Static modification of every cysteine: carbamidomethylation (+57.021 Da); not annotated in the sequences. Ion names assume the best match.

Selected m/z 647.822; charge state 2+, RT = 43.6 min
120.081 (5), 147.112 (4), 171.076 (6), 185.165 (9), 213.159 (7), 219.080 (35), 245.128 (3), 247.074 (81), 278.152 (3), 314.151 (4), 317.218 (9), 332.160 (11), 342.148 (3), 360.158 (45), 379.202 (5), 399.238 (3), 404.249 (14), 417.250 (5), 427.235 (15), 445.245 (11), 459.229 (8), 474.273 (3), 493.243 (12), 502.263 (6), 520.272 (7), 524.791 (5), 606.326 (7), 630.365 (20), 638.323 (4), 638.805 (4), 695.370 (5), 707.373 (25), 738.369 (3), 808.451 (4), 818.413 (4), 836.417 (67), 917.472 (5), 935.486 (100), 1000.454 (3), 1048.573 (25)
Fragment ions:
y8 935.486
b2 247.074
y7 836.417
b3 360.158
a2 219.080
y9 1048.573
y6 707.373
y4 493.243
a3 332.160
internal-IV-28 185.165
b4 459.229
y5 606.326
internal-IV 213.159
y9^2+ 524.791
y3 379.202
y8-18 917.472
y7-18 818.413
y1 147.112
y2 278.152
b9-17 1000.454
b3-18 342.148
Proposed peptides: {"DMIVETLNTMK": "high, 99%"}
Molecular formula: C54H95N13O19S2; Calculated monoisotopic mass: 1293.6309 Da; Explained intensity: 78%; Measured neutral mass: 1293.629 Da

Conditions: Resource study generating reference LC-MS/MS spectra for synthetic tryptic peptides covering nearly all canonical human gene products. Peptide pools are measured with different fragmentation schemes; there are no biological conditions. The sample: run type: standard. Method used for fragmentation: HCD. Origin: chemical peptide synthesis.